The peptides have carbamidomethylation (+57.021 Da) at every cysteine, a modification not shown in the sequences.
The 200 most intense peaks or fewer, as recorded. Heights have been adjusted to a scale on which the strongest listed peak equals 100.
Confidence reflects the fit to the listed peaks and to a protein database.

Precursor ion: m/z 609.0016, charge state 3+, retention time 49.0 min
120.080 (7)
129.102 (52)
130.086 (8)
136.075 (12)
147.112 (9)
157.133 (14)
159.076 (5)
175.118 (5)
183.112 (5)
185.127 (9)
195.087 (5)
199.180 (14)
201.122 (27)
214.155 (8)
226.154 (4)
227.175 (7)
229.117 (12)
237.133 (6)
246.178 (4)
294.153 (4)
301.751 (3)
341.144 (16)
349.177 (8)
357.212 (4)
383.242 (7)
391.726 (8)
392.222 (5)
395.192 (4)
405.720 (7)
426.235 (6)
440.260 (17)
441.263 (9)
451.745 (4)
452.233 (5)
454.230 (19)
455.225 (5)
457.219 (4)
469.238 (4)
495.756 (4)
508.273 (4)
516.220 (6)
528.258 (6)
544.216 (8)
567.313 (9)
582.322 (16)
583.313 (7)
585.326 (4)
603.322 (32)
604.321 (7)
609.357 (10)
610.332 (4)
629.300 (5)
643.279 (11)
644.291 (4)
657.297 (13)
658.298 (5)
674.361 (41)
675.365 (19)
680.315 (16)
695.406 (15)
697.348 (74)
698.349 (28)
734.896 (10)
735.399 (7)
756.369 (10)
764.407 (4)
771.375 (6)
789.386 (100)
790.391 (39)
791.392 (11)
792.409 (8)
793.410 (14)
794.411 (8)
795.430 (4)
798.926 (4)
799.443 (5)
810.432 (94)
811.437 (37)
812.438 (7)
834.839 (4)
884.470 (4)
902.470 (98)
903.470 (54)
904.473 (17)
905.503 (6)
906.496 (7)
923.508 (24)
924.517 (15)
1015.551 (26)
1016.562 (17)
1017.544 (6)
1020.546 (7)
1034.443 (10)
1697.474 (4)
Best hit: DLKPENILLDAYGHVK, probability 99%
Mods: none | Calculated monoisotopic mass: 1823.9781 Da | Share of listed intensity explained: 81% | Source protein: Ribosomal protein S6 kinase beta (rsks-1, Q9NAH6) | Protein positions: 210-225 | Taxon: Caenorhabditis elegans | Observed mass: 1823.983 Da | Residues whose order the peaks leave open: D1-L2, P4-E5
What each peak is:
789.386  y7
902.470  y8
810.432  b7
697.348  b6
903.470  y8 M+1
129.102  y1-18
674.361  y6
790.391  y7 M+1
811.437  b7 M+1
603.322  y5
698.349  b6 M+1
201.122  a2
1015.551  y9
923.508  b8
675.365  y6 M+1
454.230  internal PENI
440.260  y4
1016.562  y9 M+1
904.473  y8 M+2
680.315  b6-17
341.144  internal PEN
924.517  b8 M+1
793.410  b7-17
199.180  internal IL-28
136.075  Imm-Y
229.117  b2
791.392  y7 M+2
734.896  y13^2
441.263  y4 M+1
147.112  y1
567.313  b10-18^2
794.411  b7-17 M+1
130.086  y1-17
349.177  b6^2
583.313  b5
812.438  b7 M+2
405.720  b7^2
227.175  internal IL
735.399  y13^2 M+1
383.242  y3
604.321  y5 M+1
906.496  b8-17
237.133  internal HV
905.503  b8-18
771.375  y7-18
195.087  internal GH
395.192  y7^2
457.219  internal YGHV
451.745  y8^2
884.470  y8-18
469.238  internal KPEN
294.153  internal GHV
226.154  internal KP
508.273  y9^2
246.178  y2
357.212  b3

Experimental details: Sample origin: Caenorhabditis elegans. Sample conditions: material: embryos; treatment: heat stress (26 °C); extract: GFP-Trap immunoprecipitation. The proteins had been digested by trypsin. Fragmentation was carried out by HCD, with Orbitrap Exploris 480 as the instrument.